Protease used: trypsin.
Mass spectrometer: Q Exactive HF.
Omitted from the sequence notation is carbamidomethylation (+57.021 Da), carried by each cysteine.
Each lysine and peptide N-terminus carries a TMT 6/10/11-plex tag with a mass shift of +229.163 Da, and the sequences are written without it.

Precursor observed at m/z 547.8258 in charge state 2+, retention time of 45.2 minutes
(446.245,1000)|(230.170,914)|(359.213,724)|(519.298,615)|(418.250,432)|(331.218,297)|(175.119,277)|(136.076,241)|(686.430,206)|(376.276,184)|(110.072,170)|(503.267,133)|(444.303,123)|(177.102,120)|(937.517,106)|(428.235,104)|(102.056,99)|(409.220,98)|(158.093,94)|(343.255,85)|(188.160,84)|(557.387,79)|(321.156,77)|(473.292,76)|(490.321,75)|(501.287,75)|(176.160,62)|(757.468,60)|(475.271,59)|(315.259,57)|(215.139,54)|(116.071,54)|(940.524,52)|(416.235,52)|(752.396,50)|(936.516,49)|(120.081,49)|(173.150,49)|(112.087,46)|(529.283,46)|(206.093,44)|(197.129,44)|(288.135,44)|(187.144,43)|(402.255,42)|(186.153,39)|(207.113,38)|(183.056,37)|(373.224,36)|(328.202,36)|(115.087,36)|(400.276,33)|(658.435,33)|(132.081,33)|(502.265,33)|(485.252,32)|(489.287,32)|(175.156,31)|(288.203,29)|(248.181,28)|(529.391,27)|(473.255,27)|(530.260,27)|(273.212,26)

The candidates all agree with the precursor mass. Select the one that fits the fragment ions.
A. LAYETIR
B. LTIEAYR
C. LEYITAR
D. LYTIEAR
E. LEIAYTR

B: LTIEAYR.

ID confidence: 99%
Identified fragments: 175.119: y1, 409.220: y3, 752.396: y6, 343.255: b1, 444.303: b2, 557.387: b3, 686.430: b4, 757.468: b5, 158.093: y1-NH3, 321.156: y2-NH3, 315.259: a1, 529.391: a3, 658.435: a4, 102.056: imm E, 112.087: imm R-NH3, 136.076: imm Y, 230.170: whole tag